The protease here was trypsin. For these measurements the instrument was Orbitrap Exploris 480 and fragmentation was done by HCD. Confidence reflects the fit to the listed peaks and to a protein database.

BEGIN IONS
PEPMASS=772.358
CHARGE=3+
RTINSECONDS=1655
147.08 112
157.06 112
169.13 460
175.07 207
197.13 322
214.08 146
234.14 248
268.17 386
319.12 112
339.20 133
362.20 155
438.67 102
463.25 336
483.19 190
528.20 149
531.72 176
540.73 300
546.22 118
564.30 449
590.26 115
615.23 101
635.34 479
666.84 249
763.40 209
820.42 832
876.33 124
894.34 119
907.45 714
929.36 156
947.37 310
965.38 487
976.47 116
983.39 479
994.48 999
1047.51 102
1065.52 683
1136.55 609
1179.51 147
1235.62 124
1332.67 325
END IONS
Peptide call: SSGSSSASSSSAPVAASSGQATTQSK, very strong
Modified residues: none
Formula: C89H151N29O43
Theoretical neutral mass: 2314.0521 Da
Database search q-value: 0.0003
Precursor neutral mass: 2314.052 Da
What each peak is: 994.48: y10, 820.42: y8, 907.45: y9, 1065.52: y11, 1136.55: y12, 965.38: b12-H2O, 983.39: b12, 635.34: y6, 169.13: PV-CO internal, 564.30: y5, 268.17: APV internal, 463.25: y4, 1332.67: y14, 197.13: PV internal, 666.84: y14++, 234.14: y2, 763.40: y7, 175.07: b2, 362.20: y3, 1179.51: b14, 214.08: b3-H2O, 339.20: APVA internal, 1235.62: y13, 894.34: b11-H2O, 546.22: b7-H2O, 976.47: y10-H2O, 319.12: b4, 147.08: a2, 157.06: b2-H2O, 1047.51: y11-H2O